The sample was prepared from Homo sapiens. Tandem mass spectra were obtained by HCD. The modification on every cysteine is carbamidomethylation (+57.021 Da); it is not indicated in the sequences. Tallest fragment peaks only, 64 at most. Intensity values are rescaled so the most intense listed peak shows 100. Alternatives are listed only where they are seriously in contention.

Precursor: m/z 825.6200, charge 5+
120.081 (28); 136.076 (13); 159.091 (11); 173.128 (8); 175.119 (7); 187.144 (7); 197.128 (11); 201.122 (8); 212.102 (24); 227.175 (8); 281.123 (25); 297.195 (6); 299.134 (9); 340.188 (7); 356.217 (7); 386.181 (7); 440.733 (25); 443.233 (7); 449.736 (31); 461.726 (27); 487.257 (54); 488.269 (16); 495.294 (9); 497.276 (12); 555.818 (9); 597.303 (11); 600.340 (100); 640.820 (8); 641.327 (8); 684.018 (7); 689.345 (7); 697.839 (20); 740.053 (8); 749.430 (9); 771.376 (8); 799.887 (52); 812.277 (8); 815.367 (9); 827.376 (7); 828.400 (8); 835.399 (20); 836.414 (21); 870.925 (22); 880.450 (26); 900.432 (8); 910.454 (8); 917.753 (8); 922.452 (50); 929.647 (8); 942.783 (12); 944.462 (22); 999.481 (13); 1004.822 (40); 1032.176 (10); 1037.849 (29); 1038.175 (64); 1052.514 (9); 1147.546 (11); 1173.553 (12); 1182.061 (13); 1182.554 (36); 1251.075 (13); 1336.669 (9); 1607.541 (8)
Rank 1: [+42.0106]-TITMIPNSLVGLQTLHPYNTFAAGFNSTGLPHSHSTTR
Posterior probability: 0.90
Molecular formula: C183H283N51O56S | Calculated monoisotopic mass: 4123.0585 Da | Error: +1.2 ppm | Intensity explained: 45% | From protein: Neuroligin-3 (NLGN3, Q9NZ94) | Residues: 810-847 | Protein's organism: Homo sapiens | Measured neutral mass: 4123.064 Da
Peaks accounted for:
175.12	y1
922.45	y8
461.73	y8²⁺
597.30	y11²⁺
640.82	y12²⁺
697.84	y13²⁺
771.38	y14²⁺
799.89	y15²⁺
835.40	y16²⁺
870.93	y17²⁺
944.46	y18²⁺
1182.06	y22²⁺
1004.82	y28³⁺
1037.85	y29³⁺
1173.55	y22-NH3²⁺
340.19	b3-H2O
281.12	internal-PNS-H2O
299.13	internal-PNS
443.23	internal-TMIP
120.08	imm(F)
136.08	imm(Y)
641.33	y12²⁺+i
1038.18	y29³⁺+i